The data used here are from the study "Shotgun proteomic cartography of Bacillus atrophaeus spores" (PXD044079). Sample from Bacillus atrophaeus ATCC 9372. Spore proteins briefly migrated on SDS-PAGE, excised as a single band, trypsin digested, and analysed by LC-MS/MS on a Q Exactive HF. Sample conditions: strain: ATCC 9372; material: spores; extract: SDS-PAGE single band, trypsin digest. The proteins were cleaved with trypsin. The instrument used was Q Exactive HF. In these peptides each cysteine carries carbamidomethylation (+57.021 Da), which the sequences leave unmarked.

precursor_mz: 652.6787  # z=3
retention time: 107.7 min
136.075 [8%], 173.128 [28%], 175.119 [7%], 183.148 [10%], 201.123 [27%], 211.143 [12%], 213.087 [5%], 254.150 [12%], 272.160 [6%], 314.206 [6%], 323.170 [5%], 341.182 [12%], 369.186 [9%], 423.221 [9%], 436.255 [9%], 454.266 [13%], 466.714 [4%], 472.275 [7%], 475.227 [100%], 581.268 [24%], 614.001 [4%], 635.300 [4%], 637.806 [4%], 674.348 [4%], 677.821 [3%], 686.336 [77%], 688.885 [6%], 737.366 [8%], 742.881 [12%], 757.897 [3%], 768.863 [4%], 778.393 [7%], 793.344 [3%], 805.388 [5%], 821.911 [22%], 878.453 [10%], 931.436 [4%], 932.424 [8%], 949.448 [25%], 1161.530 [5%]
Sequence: SLLSAIPLPDPDYERNR
Probability: 99%
Mass error: +1.5 ppm
Cleavages seen: 10 of 16
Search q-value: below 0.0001
Protein: Oligopeptide ABC transporter ATP-binding protein (BATR1942_03370, A0ABN3Z9S8)
Position in protein: 249-265
Protein's organism: Bacillus atrophaeus
Measured neutral mass: 1955.014 Da
Interpreted peaks:
136.075 [8%] (Y immonium), 173.128 [28%] (a2+), 175.119 [7%] (y1+), 183.148 [10%] (internal IP-CO), 201.123 [27%] (b2+), 211.143 [12%] (internal IP), 213.087 [5%] (internal PD), 254.150 [12%] (internal LSA-H2O), 272.160 [6%] (internal LSA), 314.206 [6%] (b3+), 323.170 [5%] (unknown), 341.182 [12%] (unknown), 369.186 [9%] (y5++), 423.221 [9%] (internal PLPD), 436.255 [9%] (unknown), 454.266 [13%] (b5-H2O+), 466.714 [4%] (y7-NH3++), 472.275 [7%] (b5+), 475.227 [100%] (y7++), 581.268 [24%] (y9++), 614.001 [4%] (unknown), 635.300 [4%] (internal PLPDPD), 637.806 [4%] (y10++), 674.348 [4%] (unknown), 677.821 [3%] (y11-NH3++), 686.336 [77%] (y11++), 688.885 [6%] (unknown), 737.366 [8%] (y5+), 742.881 [12%] (y12++), 757.897 [3%] (unknown), 768.863 [4%] (unknown), 778.393 [7%] (y13++), 793.344 [3%] (unknown), 805.388 [5%] (unknown), 821.911 [22%] (y14++), 878.453 [10%] (y15++), 931.436 [4%] (y7-H2O+), 932.424 [8%] (y7-NH3+), 949.448 [25%] (y7+), 1161.530 [5%] (y9+)